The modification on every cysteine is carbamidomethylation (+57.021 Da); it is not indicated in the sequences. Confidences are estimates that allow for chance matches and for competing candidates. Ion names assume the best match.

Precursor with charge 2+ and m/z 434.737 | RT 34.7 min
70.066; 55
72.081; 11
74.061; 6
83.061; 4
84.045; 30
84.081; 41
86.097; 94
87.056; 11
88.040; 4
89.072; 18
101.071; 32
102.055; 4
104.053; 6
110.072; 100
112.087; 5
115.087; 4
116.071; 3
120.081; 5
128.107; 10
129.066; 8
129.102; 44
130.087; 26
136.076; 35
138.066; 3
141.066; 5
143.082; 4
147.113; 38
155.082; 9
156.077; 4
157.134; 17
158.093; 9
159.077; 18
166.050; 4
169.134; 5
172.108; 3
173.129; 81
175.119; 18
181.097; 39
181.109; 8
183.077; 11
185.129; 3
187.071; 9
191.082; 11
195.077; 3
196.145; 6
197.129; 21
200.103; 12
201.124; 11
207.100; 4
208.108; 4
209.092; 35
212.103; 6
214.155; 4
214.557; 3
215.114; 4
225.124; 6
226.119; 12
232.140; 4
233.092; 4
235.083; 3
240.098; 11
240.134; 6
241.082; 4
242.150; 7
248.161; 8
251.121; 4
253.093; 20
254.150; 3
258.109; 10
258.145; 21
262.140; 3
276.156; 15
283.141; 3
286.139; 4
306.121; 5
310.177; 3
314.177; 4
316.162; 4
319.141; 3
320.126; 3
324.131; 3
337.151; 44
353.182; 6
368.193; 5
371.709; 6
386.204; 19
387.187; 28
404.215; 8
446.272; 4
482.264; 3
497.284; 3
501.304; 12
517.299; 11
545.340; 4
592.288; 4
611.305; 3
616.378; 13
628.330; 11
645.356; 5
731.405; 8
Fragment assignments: Imm-V (72.081); Imm-T (74.061); Imm-L/I (86.097); Imm-D (88.040); Imm-H (110.072); Imm-R-NH3 (112.087); y1-NH3+ (158.093); y1+ (175.119); b4++ (212.103); y2-NH3+ (215.114); y2+ (232.140); b2-H2O+ (235.083); b2+ (253.093); int DAV (286.139); b3-H2O+ (306.121); y3-NH3+ (316.162); b3+ (324.131); y4+ (446.272); y5+ (545.340); y6+ (616.378); y7+ (731.405)
Peptide matches:
- HDAVLTGR	99%
PTMs: none; Molecular formula: C36H61N13O12; Calculated mass: 867.4563 Da; Intensity explained: 24%; Backbone bonds with an ion: 6 of 7; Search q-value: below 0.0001; Measured neutral mass: 867.459 Da

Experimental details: The analysed material came from Staphylococcus aureus. The sample: strain: SA191REV (sequence type 239); material: cells; medium: LB. Proteins were subjected to digestion with trypsin. Measured on Q Exactive HF.